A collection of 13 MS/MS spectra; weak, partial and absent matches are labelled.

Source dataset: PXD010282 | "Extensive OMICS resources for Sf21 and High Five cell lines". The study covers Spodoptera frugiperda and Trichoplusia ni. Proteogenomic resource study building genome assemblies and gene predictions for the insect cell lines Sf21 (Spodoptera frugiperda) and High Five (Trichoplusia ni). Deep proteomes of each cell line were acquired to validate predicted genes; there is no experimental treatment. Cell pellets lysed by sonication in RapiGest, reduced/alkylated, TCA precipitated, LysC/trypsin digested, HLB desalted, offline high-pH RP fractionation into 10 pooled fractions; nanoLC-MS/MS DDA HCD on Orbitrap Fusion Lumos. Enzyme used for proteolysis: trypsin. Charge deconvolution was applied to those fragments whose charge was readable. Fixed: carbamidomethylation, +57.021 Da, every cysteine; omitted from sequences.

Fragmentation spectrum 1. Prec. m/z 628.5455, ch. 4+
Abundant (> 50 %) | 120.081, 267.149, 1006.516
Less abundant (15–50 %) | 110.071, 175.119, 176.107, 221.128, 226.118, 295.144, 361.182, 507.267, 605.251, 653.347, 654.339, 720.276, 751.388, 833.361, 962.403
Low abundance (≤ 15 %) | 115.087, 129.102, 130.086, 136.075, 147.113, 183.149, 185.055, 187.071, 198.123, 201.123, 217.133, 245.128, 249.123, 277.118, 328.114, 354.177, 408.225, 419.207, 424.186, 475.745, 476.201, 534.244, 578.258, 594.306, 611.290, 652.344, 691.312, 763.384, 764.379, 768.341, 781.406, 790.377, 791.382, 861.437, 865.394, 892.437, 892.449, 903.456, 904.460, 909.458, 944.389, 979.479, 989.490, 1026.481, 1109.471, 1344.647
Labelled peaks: 175.12: y1 +R | 507.27: y5 | 654.34: y6 +F | 751.39: y7 +P | 328.11: b3 +DDP | 578.26: b5 +LH | 1344.65: y12-NH3 | 791.38: y14-H2O(2+) | 611.29: internal-PFTHQ | 110.07: imm(H) | 120.08: imm(F) | 136.08: imm(Y)
Call: DDPLHYGNTHPFTHQPFGFGAR 90%
Explained intensity: 30% | Bonds covered: 6 of 21 | Order not shown by the fragments: D1-P3, L4-H5, Y6-Q15, G18-A21

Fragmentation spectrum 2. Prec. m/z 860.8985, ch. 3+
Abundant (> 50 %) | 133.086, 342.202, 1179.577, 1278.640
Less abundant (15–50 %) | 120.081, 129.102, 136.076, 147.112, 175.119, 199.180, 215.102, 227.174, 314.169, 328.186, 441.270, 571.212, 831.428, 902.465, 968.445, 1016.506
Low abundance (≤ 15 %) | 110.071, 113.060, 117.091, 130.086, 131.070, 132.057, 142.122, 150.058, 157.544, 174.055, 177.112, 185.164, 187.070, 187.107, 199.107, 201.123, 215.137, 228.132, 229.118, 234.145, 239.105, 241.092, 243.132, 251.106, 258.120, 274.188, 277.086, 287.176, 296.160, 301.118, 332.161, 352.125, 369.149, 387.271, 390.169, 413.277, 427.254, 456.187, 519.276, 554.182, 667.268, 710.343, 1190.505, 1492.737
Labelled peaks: no ion series assigned
Call: unknown

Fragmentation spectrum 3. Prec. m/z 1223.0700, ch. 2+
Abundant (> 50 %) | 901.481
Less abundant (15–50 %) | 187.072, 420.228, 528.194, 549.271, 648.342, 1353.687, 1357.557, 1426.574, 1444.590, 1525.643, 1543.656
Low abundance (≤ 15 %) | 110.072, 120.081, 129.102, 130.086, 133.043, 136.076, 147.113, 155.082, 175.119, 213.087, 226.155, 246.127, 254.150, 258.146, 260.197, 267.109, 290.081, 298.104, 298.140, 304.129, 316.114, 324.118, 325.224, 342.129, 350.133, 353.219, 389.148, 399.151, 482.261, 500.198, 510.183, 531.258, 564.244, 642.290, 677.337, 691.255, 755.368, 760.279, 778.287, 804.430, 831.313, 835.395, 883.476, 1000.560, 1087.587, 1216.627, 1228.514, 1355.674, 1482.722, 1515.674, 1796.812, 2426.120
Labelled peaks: 147.11: y1 +K | 260.20: y2 +L | 420.23: y3 +C | 549.27: y4 +E | 226.16: b2 +KP | 129.10: y1-H2O | 130.09: y1-NH3 | 531.26: y4-H2O | 835.40: b7-H2O | 110.07: imm(H) | 120.08: imm(F) | 133.04: imm(C(cam))
Call: KPTTCHQCGKHFNTQAECLK 75%; something unlisted 25%

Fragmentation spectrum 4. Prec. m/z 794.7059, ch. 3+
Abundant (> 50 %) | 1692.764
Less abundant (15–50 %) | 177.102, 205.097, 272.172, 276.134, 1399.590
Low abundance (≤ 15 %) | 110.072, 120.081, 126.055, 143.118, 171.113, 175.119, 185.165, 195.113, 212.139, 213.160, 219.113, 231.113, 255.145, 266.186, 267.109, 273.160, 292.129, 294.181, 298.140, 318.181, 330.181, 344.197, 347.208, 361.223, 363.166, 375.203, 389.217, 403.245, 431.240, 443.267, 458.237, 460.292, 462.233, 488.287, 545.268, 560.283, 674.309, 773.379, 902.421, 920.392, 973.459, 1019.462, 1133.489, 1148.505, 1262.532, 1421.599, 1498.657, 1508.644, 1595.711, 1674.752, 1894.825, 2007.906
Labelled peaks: 175.12: y1 +R | 272.17: y2 +P | 458.24: y4 +GE | 545.27: y5 +S | 674.31: y6 +E | 773.38: y7 +V | 902.42: y8 +E | 973.46: y9 +A | 1133.49: y10 +C | 1262.53: y11 +E | 1399.59: y12 +H | 1498.66: y13 +V | 1595.71: y14 +P | 1692.76: y15 +P | 1894.83: y17 +SD | 2007.91: y18 +L | 205.10: b2 +GF | 276.13: b3 +A | 375.20: b4 +V | 488.29: b5 +L | 255.15: y2-NH3 | 1674.75: y15-H2O | 177.10: a2 | 347.21: a4 | 460.29: a5 | 143.12: internal-AV-CO | 171.11: internal-AV | 185.17: internal-VL-CO | 195.11: internal-PP | 213.16: internal-VL | 219.11: internal-FA | 267.11: internal-HE | 294.18: internal-PPV | 318.18: internal-FAV | 431.24: internal-PPVH | 560.28: internal-PPVHE | 110.07: imm(H) | 120.08: imm(F)
Call: GFAVLSDPPVHECAEVESGEPR 90%
Explained intensity: 91% | Bonds covered: 18 of 21 | Order not shown by the fragments: G1-F2, S6-D7, G19-E20

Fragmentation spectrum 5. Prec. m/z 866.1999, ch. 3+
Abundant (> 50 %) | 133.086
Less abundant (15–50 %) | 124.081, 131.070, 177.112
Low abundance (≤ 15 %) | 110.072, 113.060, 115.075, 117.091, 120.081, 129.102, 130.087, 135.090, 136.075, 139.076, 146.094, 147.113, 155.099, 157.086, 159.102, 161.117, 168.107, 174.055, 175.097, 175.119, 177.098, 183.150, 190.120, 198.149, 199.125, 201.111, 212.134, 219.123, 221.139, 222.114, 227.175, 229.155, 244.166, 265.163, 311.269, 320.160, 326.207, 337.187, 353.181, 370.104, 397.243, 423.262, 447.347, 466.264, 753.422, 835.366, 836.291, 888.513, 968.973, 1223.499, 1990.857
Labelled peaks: no ion series assigned
Call: unassigned

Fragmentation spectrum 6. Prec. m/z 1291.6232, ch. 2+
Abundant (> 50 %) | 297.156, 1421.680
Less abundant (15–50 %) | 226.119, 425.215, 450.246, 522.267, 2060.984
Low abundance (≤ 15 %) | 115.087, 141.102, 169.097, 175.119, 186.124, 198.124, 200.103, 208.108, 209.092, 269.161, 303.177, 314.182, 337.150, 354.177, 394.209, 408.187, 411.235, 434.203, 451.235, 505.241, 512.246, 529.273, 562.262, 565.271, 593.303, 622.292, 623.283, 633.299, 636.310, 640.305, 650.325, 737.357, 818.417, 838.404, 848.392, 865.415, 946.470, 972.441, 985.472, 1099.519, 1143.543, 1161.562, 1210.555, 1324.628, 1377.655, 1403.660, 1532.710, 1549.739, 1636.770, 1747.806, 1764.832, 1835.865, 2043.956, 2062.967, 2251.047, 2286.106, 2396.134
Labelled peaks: 175.12: y1 +R | 303.18: y2 +Q | 450.25: y3 +F | 565.27: y4 +D | 636.31: y5 +A | 737.36: y6 +T | 838.40: y7 +T | 985.47: y8 +F | 1099.52: y9 +N | 1324.63: y11 +PQ | 1421.68: y12 +P | 1549.74: y13 +Q | 1636.77: y14 +S | 1764.83: y15 +Q | 1835.87: y16 +A | 2060.98: y18 +PQ | 2286.11: y20 +PQ | 1143.54: y20(2+) | 169.10: b2 +PA | 297.16: b3 +Q | 394.21: b4 +P | 522.27: b5 +Q | 818.42: b8 +PQA | 946.47: b9 +Q | 1161.56: b11 +SQ | 1210.56: y10-NH3 | 1403.66: y12-H2O | 1532.71: y13-NH3 | 1747.81: y15-NH3 | 2043.96: y18-NH3 | 2396.13: y21-H2O | 505.24: b5-NH3 | 141.10: a2 | 269.16: a3 | 198.12: internal-QP-CO | 200.10: internal-AQ | 226.12: internal-QP | 354.18: internal-QPQ | 425.22: internal-AQPQ | 512.25: internal-PQAQS | 640.31: internal-PQAQSQ | 650.33: internal-PQPQAQ
Call: PAQPQPQAQSQPPQNFTTADFQR 90%
Explained intensity: 84% | Bonds covered: 19 of 22 | Order not shown by the fragments: P1-A2, P6-Q7, P13-Q14

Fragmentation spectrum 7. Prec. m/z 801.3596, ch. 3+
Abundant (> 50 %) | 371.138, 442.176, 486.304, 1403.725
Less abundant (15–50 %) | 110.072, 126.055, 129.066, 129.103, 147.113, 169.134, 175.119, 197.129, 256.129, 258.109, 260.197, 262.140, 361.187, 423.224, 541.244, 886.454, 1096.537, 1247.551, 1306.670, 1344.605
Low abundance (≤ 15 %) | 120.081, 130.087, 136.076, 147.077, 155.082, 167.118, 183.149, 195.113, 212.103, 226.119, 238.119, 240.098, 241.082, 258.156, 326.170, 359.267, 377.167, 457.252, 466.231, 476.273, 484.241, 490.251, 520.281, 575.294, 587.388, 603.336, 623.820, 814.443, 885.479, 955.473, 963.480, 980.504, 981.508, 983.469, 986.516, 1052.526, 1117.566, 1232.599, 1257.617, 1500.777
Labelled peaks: no ion series assigned
Call: unidentified

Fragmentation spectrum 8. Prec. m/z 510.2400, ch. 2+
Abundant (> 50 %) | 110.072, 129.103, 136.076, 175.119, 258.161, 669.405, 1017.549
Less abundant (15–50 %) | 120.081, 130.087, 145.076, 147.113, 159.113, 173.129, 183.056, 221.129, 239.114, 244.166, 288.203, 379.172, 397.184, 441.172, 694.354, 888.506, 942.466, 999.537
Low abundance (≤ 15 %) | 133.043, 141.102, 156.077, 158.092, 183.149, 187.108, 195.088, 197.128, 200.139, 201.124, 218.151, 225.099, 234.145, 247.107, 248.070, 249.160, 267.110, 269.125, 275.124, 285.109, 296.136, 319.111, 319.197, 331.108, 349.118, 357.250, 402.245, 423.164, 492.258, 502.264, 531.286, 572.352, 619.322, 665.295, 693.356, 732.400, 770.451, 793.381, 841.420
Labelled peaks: no ion series assigned
Call: no reliable match

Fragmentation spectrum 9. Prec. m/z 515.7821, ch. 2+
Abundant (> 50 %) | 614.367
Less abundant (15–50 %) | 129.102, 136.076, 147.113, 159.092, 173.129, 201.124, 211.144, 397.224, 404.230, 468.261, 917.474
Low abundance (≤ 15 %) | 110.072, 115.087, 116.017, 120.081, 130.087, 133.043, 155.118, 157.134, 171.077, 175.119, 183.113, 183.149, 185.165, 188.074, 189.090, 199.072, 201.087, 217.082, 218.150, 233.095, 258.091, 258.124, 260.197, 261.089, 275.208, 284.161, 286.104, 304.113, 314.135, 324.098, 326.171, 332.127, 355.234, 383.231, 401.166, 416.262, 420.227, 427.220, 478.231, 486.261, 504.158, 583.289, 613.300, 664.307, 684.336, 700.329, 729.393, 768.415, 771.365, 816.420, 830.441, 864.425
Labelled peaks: 147.11: y1 +K | 218.15: y2 +A | 404.23: y3 +W | 614.37: y5 +PL | 729.39: y6 +D | 830.44: y7 +T | 917.47: y8 +S | 201.12: b2 +IS | 129.10: y1-H2O | 130.09: y1-NH3 | 183.11: b2-H2O | 284.16: b3-H2O | 173.13: a2 | 183.15: internal-PL-CO | 199.07: internal-TD-H2O | 211.14: internal-PL | 217.08: internal-TD | 258.12: internal-WA | 286.10: internal-STD-H2O | 304.11: internal-STD | 314.14: internal-TDP | 326.17: internal-DPL | 397.22: internal-PLW | 401.17: internal-STDP | 427.22: internal-TDPL | 468.26: internal-PLWA | 159.09: imm(W)
Call: ISTDPLWAK 99%
Explained intensity: 68% | Bonds covered: 7 of 8 | Order not shown by the fragments: P5-L6

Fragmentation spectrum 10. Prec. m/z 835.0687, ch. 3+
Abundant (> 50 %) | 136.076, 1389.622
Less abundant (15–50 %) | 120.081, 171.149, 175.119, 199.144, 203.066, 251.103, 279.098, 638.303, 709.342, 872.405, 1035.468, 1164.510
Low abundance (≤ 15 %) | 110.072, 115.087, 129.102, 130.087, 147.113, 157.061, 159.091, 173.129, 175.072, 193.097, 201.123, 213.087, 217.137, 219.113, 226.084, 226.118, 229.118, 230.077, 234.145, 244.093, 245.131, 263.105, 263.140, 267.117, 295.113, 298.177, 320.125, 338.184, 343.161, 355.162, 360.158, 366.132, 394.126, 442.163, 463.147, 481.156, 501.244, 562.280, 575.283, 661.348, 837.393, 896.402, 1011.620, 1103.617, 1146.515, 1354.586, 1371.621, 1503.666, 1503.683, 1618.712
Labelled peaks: no ion series assigned
Call: not identified

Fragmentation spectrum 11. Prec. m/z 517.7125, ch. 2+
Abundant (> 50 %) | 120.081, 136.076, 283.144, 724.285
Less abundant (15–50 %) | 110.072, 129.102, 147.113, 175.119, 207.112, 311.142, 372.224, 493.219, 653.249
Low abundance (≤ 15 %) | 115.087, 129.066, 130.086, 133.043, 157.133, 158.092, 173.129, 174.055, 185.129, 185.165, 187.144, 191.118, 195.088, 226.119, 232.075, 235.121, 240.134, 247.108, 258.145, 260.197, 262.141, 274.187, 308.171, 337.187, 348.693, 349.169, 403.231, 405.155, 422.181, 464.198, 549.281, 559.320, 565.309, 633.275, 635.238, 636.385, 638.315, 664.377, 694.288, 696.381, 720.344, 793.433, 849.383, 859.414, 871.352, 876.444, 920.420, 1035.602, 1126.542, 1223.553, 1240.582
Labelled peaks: 175.12: y1 +R | 422.18: y3 +SC | 493.22: y4 +A | 653.25: y5 +C | 724.29: y6 +A | 871.35: y7 +F | 311.14: b2 +YF | 158.09: y1-NH3 | 405.16: y3-NH3 | 635.24: y5-H2O | 283.14: a2 | 232.08: internal-AC | 120.08: imm(F) | 133.04: imm(C(cam)) | 136.08: imm(Y)
Call: YFACASCR 95%
Explained intensity: 53% | Bonds covered: 6 of 7 | Order not shown by the fragments: S6-C7

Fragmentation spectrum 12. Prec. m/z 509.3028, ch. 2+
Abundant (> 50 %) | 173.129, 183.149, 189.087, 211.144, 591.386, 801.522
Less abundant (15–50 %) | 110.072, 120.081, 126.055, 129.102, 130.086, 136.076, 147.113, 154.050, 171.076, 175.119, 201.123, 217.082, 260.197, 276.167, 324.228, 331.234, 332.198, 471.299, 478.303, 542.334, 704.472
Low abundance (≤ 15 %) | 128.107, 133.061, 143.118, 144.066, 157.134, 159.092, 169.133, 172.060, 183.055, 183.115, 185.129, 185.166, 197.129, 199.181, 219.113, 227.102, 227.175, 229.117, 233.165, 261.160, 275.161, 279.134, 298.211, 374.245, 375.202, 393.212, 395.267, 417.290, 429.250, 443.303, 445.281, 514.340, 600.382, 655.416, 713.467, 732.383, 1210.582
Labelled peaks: 147.11: y1 +K | 260.20: y2 +I | 331.23: y3 +A | 478.30: y4 +F | 591.39: y5 +I | 704.47: y6 +I | 801.52: y7 +P | 217.08: b2 +SE | 129.10: y1-H2O | 130.09: y1-NH3 | 189.09: a2 | 324.23: internal-PII | 332.20: internal-IFA | 374.25: internal-IIF | 445.28: internal-IIFA | 471.30: internal-PIIF | 542.33: internal-PIIFA | 655.42: internal-PIIFAI | 120.08: imm(F)
Call: SEPIIFAIK 99%
Explained intensity: 49% | Bonds covered: 7 of 8 | Order not shown by the fragments: S1-E2

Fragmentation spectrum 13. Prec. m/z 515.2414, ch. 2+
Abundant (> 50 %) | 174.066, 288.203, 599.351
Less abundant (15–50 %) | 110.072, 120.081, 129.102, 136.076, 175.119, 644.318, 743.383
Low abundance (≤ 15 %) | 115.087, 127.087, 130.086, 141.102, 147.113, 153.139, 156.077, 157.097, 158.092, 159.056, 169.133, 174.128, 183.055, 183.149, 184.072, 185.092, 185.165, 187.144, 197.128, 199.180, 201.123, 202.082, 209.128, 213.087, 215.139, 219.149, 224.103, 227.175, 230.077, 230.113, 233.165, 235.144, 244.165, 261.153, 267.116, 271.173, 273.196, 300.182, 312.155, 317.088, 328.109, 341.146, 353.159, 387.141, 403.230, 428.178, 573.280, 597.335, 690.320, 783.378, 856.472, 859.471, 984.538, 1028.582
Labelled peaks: no ion series assigned
Call: no confident match